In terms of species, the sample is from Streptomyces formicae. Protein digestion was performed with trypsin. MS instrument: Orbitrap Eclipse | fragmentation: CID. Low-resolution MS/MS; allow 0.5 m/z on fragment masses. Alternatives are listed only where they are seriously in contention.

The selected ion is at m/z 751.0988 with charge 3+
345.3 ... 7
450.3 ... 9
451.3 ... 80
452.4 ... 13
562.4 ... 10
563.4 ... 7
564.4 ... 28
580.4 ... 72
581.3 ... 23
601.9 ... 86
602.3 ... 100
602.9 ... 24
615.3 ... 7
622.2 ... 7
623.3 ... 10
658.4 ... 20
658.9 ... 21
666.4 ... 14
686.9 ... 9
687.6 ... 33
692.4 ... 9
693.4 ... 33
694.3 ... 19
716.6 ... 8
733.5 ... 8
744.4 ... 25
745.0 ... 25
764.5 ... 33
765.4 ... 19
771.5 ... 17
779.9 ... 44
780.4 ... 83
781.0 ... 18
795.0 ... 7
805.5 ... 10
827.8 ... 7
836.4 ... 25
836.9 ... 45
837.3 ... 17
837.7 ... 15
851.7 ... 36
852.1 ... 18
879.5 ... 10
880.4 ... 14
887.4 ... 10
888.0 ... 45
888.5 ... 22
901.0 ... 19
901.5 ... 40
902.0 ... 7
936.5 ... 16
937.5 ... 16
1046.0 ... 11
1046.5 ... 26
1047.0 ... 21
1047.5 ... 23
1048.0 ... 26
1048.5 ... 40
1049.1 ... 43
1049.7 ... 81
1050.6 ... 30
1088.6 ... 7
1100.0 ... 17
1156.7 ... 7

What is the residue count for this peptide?
Length: 15 residues.

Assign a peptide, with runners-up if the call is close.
{"(tmtpro)-LRDEGVLDLGDALEK(tmtpro)": "99%"}

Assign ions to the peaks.
b3^2+ 345.3, y1 451.3, y1 iso1 452.4, y2 580.4, y2 iso1 581.3, b8^2+ 602.3, b9^2+ 658.4, b10^2+ 686.9, y3 693.4, y3 iso1 694.3, b11^2+ 744.4, y4 764.5, y4 iso1 765.4, b12^2+ 779.9, b13^2+ 836.9, y5 879.5, b14^2+ 901.0, y6 936.5, y7 1049.7, y7 iso1 1050.6

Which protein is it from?
Beta-lactamase (KY5_4029c, A0A291QC29), residues 79 to 93.

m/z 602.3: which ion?
m/z 602.3 = b8^2+; the first 8 residues (LRDEGVLD), charge 2+.

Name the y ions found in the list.
y1, y2, y3, y4, y5, y6 and y7.